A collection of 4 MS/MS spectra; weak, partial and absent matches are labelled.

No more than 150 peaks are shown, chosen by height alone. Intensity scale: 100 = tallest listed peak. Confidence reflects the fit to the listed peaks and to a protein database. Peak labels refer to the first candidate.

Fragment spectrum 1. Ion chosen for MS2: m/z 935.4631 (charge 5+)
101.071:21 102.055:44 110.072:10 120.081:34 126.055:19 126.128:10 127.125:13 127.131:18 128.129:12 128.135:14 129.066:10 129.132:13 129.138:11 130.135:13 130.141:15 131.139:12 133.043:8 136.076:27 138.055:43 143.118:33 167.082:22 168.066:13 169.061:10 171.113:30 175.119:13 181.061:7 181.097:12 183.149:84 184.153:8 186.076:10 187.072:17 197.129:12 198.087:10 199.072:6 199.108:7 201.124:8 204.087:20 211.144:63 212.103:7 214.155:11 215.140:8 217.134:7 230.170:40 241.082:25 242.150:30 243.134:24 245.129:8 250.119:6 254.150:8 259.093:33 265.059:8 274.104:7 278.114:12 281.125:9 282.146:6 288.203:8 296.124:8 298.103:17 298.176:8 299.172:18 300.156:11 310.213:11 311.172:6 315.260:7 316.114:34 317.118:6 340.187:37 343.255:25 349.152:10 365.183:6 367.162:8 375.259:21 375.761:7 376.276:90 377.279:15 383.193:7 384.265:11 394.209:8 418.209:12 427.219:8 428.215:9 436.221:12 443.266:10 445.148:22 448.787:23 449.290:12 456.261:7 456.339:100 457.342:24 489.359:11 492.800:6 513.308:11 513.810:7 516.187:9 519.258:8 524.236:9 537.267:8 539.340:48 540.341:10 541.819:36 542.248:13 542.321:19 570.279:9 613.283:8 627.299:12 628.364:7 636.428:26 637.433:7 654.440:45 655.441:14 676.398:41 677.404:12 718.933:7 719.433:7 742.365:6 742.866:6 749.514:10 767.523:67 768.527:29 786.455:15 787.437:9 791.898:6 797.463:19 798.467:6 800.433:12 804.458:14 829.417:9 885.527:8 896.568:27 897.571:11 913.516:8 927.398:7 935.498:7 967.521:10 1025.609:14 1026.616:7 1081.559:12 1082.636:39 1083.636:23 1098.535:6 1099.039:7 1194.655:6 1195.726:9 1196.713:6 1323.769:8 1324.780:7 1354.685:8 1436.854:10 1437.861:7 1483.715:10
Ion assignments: 456.339: b(2)+; 376.276: y(1)+; 767.523: b(5)+; 539.340: y(2)+; 654.440: b(4)+; 102.055: imm. E; 676.398: y(3)+; 230.170: cleaved tag; 1082.636: b(8)+; 340.187: internal-PLE; 316.114: internal-EEG; 768.527: b(5)+ isotope; 136.076: imm. Y; 896.568: b(6)+; 636.428: b(4)-H2O+; 343.255: b(1)+; 457.342: b(2)+ isotope; 1083.636: b(8)+ isotope; 101.071: imm. Q; 127.131: tag reporter; 299.172: internal-GLQ; 298.103: internal-EEG-H2O; 786.455: y(4)-H2O+; 130.141: tag reporter; 377.279: y(1)+ isotope; 1025.609: b(7)+; 128.135: tag reporter; 804.458: y(4)+; 655.441: b(4)+ isotope; 130.135: tag reporter; 127.125: tag reporter; 129.132: tag reporter; 131.139: tag reporter; 128.129: tag reporter; 627.299: internal-PTLEEG; 677.404: y(3)+ isotope; 1081.559: y(6)+; 897.571: b(6)+ isotope; 300.156: internal-EGL; 129.138: tag reporter; 1483.715: y(9)+; 1436.854: b(11)+; 110.072: imm. H; 126.128: tag reporter; 749.514: b(5)-H2O+; 540.341: y(2)+ isotope; 967.521: y(5)+; 570.279: internal-PTLEE; 428.215: internal-EGLQ; 787.437: y(4)-NH3+; 1323.769: b(10)+; 519.258: internal-LNYQ; 133.043: imm. C(cam); 1354.685: y(8)+; 315.260: a(1)+; 1324.780: b(10)+ isotope; 637.433: b(4)-H2O+ isotope; 1437.861: b(11)+ isotope; 1026.616: b(7)+ isotope; 791.898: y(10)++; 317.118: internal-EEG isotope; 742.365: y(9)++; 282.146: internal-EGL-H2O; 1194.655: y(7)+; 742.866: y(9)++ isotope
Proposed sequence: [TMT6plex]-IIPTLEEGLQLPS[Phospho]PTATSQLPLES[Phospho]DAVEC[Carbamidomethyl]LNYQHYK[TMT6plex] (less likely); else [TMT6plex]-IIPTLEEGLQLPS[Phospho]PTATS[Phospho]QLPLESDAVEC[Carbamidomethyl]LNYQHYK[TMT6plex] (less likely); else [TMT6plex]-IIPTLEEGLQLPS[Phospho]PT[Phospho]ATSQLPLESDAVEC[Carbamidomethyl]LNYQHYK[TMT6plex] (less likely); else [TMT6plex]-IIPTLEEGLQLPS[Phospho]PTAT[Phospho]SQLPLESDAVEC[Carbamidomethyl]LNYQHYK[TMT6plex] (less likely)
Same sequence; the site is what is uncertain.

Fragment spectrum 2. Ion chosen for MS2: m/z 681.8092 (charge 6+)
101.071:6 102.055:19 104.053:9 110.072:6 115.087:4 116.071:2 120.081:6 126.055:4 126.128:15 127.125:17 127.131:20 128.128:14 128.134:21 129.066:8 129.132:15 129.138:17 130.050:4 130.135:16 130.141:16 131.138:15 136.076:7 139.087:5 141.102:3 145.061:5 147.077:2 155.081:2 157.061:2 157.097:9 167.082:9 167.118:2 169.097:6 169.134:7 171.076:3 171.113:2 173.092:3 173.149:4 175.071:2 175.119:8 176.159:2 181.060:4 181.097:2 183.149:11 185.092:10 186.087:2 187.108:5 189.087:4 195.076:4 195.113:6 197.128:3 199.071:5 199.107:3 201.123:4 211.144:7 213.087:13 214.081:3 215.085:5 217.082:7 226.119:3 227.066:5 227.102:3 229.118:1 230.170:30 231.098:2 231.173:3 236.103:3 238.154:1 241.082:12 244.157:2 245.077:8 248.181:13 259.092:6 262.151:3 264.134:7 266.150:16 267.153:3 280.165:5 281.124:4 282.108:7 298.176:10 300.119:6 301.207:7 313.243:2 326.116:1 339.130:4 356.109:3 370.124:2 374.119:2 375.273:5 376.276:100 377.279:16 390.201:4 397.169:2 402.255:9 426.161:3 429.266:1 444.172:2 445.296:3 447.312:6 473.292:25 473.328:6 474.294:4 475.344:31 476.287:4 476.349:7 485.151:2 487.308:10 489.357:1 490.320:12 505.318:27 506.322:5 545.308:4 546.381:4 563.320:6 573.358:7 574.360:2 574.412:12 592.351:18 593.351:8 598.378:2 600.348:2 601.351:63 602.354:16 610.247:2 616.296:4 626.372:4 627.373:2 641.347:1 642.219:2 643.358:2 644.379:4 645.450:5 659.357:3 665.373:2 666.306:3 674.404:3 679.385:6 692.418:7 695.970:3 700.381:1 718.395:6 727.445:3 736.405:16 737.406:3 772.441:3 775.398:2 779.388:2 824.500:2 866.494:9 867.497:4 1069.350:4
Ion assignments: nothing assigned
Proposed sequence: no peptide assigned

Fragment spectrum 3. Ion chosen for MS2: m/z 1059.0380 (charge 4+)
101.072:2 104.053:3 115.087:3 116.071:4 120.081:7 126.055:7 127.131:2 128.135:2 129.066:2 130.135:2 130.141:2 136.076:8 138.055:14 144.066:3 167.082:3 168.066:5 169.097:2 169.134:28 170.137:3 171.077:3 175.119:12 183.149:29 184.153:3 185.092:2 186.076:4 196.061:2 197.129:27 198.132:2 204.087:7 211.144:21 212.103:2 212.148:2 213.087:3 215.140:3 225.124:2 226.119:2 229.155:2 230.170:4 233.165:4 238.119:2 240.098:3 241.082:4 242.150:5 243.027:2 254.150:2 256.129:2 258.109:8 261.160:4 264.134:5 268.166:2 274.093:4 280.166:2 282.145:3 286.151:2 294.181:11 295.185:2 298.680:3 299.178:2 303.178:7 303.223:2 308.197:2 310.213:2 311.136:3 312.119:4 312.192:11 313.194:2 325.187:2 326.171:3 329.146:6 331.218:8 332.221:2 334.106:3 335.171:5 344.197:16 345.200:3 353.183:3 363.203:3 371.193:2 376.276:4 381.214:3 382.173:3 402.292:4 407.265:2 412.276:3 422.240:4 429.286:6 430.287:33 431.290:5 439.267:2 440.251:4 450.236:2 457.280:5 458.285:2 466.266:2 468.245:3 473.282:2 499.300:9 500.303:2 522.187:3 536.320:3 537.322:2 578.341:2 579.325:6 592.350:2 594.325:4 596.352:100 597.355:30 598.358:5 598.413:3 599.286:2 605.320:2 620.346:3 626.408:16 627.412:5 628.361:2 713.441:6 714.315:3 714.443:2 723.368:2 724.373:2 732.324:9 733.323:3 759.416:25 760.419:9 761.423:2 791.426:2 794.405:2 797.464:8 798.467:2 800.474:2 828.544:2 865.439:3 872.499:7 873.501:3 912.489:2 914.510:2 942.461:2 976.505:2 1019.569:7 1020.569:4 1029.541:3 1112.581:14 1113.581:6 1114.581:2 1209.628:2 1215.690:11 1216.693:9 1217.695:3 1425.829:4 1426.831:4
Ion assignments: nothing assigned
Proposed sequence: unknown

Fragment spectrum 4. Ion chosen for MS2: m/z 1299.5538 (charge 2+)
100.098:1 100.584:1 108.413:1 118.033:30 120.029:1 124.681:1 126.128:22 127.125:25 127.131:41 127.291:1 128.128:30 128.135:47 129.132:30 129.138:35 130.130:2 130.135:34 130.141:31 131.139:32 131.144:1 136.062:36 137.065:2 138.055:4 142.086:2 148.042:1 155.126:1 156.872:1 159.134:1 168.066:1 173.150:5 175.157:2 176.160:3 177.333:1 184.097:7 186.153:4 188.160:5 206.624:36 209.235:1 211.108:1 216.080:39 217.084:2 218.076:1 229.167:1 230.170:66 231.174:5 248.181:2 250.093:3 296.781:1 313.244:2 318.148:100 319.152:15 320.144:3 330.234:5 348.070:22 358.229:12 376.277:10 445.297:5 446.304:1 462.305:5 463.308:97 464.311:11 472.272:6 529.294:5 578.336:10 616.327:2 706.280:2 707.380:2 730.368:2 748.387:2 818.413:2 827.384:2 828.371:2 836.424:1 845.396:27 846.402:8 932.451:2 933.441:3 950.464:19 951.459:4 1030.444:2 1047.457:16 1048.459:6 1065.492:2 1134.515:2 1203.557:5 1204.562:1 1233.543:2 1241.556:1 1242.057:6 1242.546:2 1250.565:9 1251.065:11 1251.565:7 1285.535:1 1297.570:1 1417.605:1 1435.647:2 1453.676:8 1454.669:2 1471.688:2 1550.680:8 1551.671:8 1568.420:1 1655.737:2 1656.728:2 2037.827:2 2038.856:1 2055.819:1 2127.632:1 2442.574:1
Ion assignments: 463.308: y(2)+; 230.170: cleaved tag; 128.135: tag reporter; 127.131: tag reporter; 129.138: tag reporter; 130.135: tag reporter; 131.139: tag reporter; 130.141: tag reporter; 129.132: tag reporter; 128.128: tag reporter; 845.396: b(6)+; 127.125: tag reporter; 126.128: tag reporter; 950.464: y(6)+; 1047.457: b(8)+; 358.229: b(1)+; 1251.065: parent-H3PO4++ isotope; 464.311: y(2)+ isotope; 376.277: y(1)+; 578.336: y(3)+; 1250.565: parent-H3PO4++; 1550.680: b(12)-H3PO4+; 846.402: b(6)+ isotope; 1453.676: y(10)-H3PO4+; 1551.671: b(12)-H3PO4+ isotope; 1251.565: parent-H3PO4++ 2nd isotope; 472.272: b(2)+; 1048.459: b(8)+ isotope; 445.297: y(2)-H2O+; 330.234: a(1)+; 231.174: cleaved tag isotope; 1203.557: b(9)+; 529.294: b(3)+; 951.459: y(6)+ isotope; 933.441: y(6)-NH3+; 1134.515: y(8)-H3PO4+; 1065.492: y(7)+; 2037.827: b(16)-H3PO4+; 707.380: y(4)+; 1655.737: y(12)-H3PO4+; 130.130: tag reporter; 730.368: b(5)+; 827.384: b(6)-H2O+; 1656.728: y(12)-H3PO4+ isotope; 828.371: b(6)-NH3+; 1435.647: b(11)-H3PO4+; 616.327: b(4)+; 1454.669: y(10)-H3PO4+ isotope; 818.413: y(5)-H2O+; 1297.570: y(9)-H3PO4+; 446.304: y(2)-H2O+ isotope; 1204.562: b(9)+ isotope; 836.424: y(5)+; 2038.856: b(16)-H3PO4+ isotope; 131.144: tag reporter
Proposed sequence: [TMT6plex]-QNGSNDSDRYS[Phospho]DNEEDSK[TMT6plex] (almost certain)
Share of listed intensity explained: 66%

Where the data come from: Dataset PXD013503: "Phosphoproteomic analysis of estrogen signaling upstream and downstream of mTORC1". The sample material stems from Homo sapiens. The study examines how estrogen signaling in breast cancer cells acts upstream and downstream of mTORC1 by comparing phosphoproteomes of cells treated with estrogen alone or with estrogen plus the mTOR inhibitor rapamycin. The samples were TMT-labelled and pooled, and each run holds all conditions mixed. Measured on Q Exactive.